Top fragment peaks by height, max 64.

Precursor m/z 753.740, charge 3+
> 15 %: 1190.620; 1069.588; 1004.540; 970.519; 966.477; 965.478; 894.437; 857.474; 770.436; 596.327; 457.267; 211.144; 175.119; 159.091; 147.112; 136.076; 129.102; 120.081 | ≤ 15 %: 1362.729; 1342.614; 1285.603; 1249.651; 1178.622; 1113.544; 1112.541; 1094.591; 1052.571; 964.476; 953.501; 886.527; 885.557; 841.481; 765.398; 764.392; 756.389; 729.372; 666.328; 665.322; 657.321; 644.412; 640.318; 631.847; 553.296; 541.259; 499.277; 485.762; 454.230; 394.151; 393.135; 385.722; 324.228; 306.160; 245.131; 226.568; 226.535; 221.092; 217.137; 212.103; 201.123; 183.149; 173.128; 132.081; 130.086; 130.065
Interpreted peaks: y1+ +K (147.112), y7+ (770.436), y7++ (385.722), y8+ +S (857.474), y9+ +F (1004.540), y10+ +W (1190.620), b2+ +VT (201.123), b8+ (841.481), b9+ +E (970.519), b9++ (485.762), b10+ +V (1069.588), y1-H2O+ (129.102), y1-NH3+ (130.086), b9-NH3+ (953.501), b10-NH3+ (1052.571), a2+ (173.128), internal PN (212.103), internal PNLE (454.230), internal PNLEV (553.296), immonium F (120.081), immonium W (159.091)
Candidate sequences: {"VTIKVEGNEVWFSPNLEVAK": 0.90}
Mods: none | Formula: C104H163N25O31 | Theoretical neutral mass: 2258.1947 Da | Matched intensity: 48% | Taxon: Fervidobacterium pennivorans | Observed mass: 2258.198 Da | Termini: one end was not made by the enzyme

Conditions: Material from Fervidobacterium pennivorans DSM 9078 was analysed. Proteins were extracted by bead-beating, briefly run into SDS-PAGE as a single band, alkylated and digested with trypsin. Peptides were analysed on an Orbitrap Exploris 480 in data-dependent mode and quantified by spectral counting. Recorded for this sample: strain: DSM 9078; genome: CP003260. Enzyme used for proteolysis: trypsin. Instrument used: Orbitrap Exploris 480.